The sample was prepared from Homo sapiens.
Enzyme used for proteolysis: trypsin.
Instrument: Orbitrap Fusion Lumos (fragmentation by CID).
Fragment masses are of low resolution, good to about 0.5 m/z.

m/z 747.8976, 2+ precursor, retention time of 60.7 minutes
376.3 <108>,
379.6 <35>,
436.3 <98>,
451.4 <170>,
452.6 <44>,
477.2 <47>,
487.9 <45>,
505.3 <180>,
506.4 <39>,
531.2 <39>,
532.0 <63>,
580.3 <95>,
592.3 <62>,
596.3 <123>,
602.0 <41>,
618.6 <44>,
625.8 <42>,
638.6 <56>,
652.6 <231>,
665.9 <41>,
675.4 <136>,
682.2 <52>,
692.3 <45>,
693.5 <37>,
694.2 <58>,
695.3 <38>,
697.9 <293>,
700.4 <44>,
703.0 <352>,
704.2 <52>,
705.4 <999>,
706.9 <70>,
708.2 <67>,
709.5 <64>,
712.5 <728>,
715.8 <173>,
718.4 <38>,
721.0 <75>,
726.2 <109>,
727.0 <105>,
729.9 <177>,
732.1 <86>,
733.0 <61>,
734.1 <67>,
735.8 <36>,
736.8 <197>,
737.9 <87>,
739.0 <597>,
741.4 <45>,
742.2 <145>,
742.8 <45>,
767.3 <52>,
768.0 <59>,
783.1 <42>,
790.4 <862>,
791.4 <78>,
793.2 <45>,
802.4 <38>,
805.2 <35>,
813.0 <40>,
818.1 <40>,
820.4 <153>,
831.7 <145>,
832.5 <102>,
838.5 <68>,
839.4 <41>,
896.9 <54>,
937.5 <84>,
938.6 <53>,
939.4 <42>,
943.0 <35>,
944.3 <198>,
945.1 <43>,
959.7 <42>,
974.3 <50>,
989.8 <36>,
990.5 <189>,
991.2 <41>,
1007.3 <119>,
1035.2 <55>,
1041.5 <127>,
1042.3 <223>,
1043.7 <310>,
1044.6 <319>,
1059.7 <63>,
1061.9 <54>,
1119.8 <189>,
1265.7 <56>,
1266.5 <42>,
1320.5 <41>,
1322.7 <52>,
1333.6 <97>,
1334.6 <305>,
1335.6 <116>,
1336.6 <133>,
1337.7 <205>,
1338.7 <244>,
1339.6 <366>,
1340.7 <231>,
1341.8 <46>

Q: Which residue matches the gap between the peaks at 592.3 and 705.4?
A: The peaks are 113.1 apart, matching leucine or isoleucine (L/I) with residue mass 113.1.

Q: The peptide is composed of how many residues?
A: 11 residues long.

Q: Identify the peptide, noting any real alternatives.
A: [+304.2071]-AEGLDLASC[+57.0215]VR
Reliability: confident

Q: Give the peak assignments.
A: y5 592.3 | y6 705.4 | y7 820.4 | y9 990.5 | b1 376.3 | b2 505.3 | b4 675.4 | b5 790.4 | y7-H2O 802.4 | precursor-H2O++ 739.0 | b2 isotope 506.4 | b5 isotope 791.4

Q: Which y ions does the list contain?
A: y5, y6, y7 and y9.